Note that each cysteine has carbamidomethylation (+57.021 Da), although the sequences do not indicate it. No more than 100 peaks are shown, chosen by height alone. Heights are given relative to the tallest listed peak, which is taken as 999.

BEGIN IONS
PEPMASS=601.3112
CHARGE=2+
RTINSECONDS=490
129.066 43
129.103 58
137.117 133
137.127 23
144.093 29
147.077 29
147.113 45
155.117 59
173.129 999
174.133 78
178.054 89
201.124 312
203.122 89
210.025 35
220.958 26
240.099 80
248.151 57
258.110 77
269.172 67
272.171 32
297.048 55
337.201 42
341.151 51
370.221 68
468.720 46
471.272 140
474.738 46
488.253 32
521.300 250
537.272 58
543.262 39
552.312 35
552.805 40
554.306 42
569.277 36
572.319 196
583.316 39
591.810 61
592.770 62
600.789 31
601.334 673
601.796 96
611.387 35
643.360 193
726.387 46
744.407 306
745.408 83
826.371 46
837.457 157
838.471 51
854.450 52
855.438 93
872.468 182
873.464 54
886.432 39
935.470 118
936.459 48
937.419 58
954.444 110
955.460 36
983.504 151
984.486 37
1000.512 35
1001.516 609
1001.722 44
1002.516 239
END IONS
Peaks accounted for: y1-H2O = 137.117, a2 = 173.129, a2 M+1 = 174.133, b2 = 201.124, EQ-H2O internal = 240.099, EQ internal = 258.110, y2 = 269.172, y3 = 370.221, y4 = 471.272, y5-H2O = 554.306, y5 = 572.319, y6 = 643.360, y7-H2O = 726.387, y7 = 744.407, y7 M+1 = 745.408, y8-H2O = 854.450, y8-NH3 = 855.438, y8 = 872.468, y8 M+1 = 873.464, y9-H2O = 983.504, y9-NH3 = 984.486, y9 = 1001.516, y9 M+1 = 1002.516
Candidate: TVEQTATTTNK[+8.0142]
Est. probability: 99%
Lower-ranked matches: none close
From protein: U2 small nuclear ribonucleoprotein B'' (SNRPB2, P08579)
Species: Homo sapiens
Observed mass: 1200.608 Da
Order not fixed by the main ion series: T1-V2, N10-K11

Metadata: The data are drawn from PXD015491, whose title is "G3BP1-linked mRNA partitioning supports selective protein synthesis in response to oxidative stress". Origin (species): Homo sapiens. Sample details: strain: PC-3; material: cells; extract: streptavidin pull-down of APEX-biotinylated proteins; silac mix: light empty-vector APEX control and heavy APEX-G3BP1. Proteolysis: trypsin. Setup: Orbitrap Fusion Lumos, HCD.